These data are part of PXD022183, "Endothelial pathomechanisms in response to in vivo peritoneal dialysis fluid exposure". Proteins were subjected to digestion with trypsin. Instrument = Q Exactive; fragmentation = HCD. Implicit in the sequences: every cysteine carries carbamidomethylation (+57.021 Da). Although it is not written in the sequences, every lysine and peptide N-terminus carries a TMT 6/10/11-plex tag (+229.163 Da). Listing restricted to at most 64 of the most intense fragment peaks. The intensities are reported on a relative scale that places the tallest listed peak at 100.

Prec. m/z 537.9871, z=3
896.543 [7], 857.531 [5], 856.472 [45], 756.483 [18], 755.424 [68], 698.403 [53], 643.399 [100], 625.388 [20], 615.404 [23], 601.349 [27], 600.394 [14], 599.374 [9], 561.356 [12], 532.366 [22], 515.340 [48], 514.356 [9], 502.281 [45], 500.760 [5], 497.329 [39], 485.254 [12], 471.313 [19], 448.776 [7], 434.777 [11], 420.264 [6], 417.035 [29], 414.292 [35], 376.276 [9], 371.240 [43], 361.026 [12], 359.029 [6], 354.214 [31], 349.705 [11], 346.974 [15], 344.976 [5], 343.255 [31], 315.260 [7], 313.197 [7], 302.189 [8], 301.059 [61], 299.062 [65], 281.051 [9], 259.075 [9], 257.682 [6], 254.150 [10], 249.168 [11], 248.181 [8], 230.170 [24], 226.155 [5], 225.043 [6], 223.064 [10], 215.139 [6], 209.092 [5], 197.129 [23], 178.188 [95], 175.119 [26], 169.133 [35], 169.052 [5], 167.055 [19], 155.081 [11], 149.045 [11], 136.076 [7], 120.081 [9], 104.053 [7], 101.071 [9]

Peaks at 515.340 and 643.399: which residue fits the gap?
Gap of 128.059 observed, consistent with residue mass 128.059 for glutamine (Q).

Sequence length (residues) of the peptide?
Number of residues: 13.

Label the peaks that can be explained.
ion	m/z
y1	175.119
y3	371.240
y4	502.281
y5	601.349
y6	698.403
y6 2+	349.705
y7	755.424
y8	856.472
b1	343.255
b2	414.292
b3	515.340
b4	643.399
b5	756.483
b6	857.531
y3-NH3	354.214
y4-NH3	485.254
b3-H2O	497.329
b4-H2O	625.388
b7-H2O	896.543
a1	315.260
a4	615.404
internal GP	155.081
internal PV-CO	169.133
internal PV	197.129
internal LT	215.139
internal GPV	254.150
imm(Q)	101.071
imm(M)	104.053
intact tag	230.170

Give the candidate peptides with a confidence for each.
LATQLTGPVMPVR, very high, 99%

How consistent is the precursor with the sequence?
From the calculated m/z, 537.9866, an error of +0.9 ppm follows.